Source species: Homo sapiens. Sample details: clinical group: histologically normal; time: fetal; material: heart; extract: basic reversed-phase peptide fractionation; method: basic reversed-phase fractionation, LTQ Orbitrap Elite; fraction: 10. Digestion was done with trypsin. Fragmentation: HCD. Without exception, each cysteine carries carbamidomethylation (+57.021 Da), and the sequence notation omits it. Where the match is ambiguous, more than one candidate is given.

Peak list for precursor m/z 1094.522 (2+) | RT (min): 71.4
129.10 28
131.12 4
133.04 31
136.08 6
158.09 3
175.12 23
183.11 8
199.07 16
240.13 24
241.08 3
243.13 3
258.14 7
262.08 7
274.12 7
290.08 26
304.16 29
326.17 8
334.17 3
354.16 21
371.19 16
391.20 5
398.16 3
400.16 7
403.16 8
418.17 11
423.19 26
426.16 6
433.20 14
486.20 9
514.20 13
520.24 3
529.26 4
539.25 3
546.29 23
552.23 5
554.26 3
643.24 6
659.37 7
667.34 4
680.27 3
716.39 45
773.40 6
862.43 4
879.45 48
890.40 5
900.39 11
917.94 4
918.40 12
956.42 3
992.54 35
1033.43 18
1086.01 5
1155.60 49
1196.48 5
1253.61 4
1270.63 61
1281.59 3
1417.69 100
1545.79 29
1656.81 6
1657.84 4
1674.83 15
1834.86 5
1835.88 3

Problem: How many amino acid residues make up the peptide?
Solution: 17 amino acid residues.

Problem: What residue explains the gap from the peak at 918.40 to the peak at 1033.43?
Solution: A residue mass of 115.03, that of aspartate (D), matches the observed gap of 115.03.

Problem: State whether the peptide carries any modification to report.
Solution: Yes. Reportable: cyclisation to pyroglutamate on the N-terminus.

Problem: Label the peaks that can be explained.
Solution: imm. C(cam) = 133.04; imm. Y = 136.08; y1-NH3 = 158.09; y1 = 175.12; int. EK-H2O = 240.13; b2 = 241.08; int. EL = 243.13; int. EK = 258.14; int. CE-CO = 262.08; int. LC = 274.12; int. CE = 290.08; y2 = 304.16; a3 = 326.17; int. LYG = 334.17; b3 = 354.16; int. KFD = 391.20; int. CEK-H2O = 400.16; int. ELC = 403.16; int. CEK = 418.17; int. FDY = 426.16; y3 = 433.20; a4 = 486.20; b4 = 514.20; int. EKFD = 520.24; y4-NH3 = 529.26; int. FDYL = 539.25; y4 = 546.29; int. KFDY = 554.26; b5 = 643.24; y5 = 659.37; y6 = 716.39; y12++ = 773.40; y7-NH3 = 862.43; y7 = 879.45; a7 = 890.40; b7-H2O = 900.39; y14++ = 917.94; b7 = 918.40; y8 = 992.54; b8 = 1033.43; y9 = 1155.60; b9 = 1196.48; y10 = 1270.63; y11 = 1417.69; y12 = 1545.79; y13-H2O = 1656.81; y13 = 1674.83; y14 = 1834.86

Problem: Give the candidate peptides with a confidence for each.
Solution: (pyro)-QELCEKFDYLYGILEER [99%]

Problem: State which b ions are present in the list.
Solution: b2, b3, b4, b5, b7, b8 and b9.

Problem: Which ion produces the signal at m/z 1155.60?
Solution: The signal at m/z 1155.60 corresponds to y9, namely the last 9 residues (YLYGILEER), charge 1+.